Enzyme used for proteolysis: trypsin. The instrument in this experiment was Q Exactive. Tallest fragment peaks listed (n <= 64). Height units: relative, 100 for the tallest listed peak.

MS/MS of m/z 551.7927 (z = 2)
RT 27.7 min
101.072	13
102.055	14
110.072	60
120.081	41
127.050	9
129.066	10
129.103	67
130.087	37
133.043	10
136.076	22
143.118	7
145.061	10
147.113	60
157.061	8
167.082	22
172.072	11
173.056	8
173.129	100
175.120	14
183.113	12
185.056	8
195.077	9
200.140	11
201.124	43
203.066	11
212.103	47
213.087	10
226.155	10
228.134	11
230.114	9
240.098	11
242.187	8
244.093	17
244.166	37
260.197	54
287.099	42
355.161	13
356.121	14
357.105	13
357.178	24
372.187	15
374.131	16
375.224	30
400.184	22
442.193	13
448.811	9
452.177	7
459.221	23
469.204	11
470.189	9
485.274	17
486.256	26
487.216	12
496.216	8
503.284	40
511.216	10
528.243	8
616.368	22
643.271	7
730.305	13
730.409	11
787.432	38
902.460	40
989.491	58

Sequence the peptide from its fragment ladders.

In neutral form, the 2+ precursor at m/z 551.7927 has a mass of 1101.571 Da.

Take water plus a proton (19.018) as the start and read the y series from the C-terminus:
y1 147.113: +128.095 = K
y2 260.197: +113.084 = L/I
y3 375.224: +115.027 = D
y4 503.284: +128.060 = Q
y5 616.368: +113.084 = L/I
y6 730.409: +114.041 = N
y7 787.432: +57.023 = G
y8 902.460: +115.028 = possibly D
y9 989.491: +87.031 = S
End of the y ladder to MH+: 113.09 = L/I

The b series is read from the N-terminus and starts from a proton (1.007):
b2 201.124: +200.117 = a gap that fits L/I + S, or T + V (order open)
b? 487.216: +286.092 = an unassigned stretch

That gives LS[gap 115.028]GNLQDLK; these steps do not settle the rest. Leu and Ile weigh the same, so both are written L.

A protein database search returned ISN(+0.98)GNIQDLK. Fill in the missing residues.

115.028 = N(+0.98) (calculated 115.027)
The peptide's calculated mass is 1101.567 Da.

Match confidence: confident, 99%
Identified fragments: {"immonium Q": 101.072, "y(1)-H2O": 129.103, "y(1)-NH3": 130.087, "internal-N(+0.98)G-CO": 145.061, "y(1)": 147.113, "internal-GN": 172.072, "internal-N(+0.98)G": 173.056, "a(2)": 173.129, "b(2)-H2O": 183.113, "internal-SN(+0.98)-H2O": 185.056, "internal-NI-CO": 200.140, "b(2)": 201.124, "internal-SN(+0.98)": 203.066, "internal-NI": 228.134, "y(2)-H2O": 242.187, "internal-QD": 244.093, "y(2)": 260.197, "internal-N(+0.98)GN": 287.099, "b(4)-H2O": 355.161, "internal-IQD": 357.178, "internal-SN(+0.98)GN": 374.131, "y(3)": 375.224, "internal-N(+0.98)GNI": 400.184, "a(5)": 459.221, "b(5)-H2O": 469.204, "b(5)-NH3": 470.189, "y(4)-H2O": 485.274, "y(4)-NH3": 486.256, "b(5)": 487.216, "y(4)": 503.284, "y(5)": 616.368, "y(6)": 730.409, "y(7)": 787.432, "y(8)": 902.460, "y(9)": 989.491}